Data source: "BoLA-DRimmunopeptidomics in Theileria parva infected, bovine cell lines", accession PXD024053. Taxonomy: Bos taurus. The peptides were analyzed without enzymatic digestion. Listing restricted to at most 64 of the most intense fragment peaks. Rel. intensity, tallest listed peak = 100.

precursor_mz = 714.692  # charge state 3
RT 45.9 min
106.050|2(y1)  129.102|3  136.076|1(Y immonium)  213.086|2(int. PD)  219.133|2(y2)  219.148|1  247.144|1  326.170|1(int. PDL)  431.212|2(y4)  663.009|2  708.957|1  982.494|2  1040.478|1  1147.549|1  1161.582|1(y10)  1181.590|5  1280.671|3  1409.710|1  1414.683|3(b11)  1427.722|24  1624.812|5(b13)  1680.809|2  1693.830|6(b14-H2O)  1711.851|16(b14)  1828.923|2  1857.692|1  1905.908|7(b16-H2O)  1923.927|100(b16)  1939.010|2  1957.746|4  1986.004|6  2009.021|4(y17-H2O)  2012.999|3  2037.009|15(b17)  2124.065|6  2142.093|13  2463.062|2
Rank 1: DKKNYQGFYNRPLSPDLS (prob. 90%)
Modifications: none; Bond coverage: 6 of 17; Organism: Bos taurus; Order not fixed by the main ion series: D1-F8, Y9-R11, P12-L13, P15-D16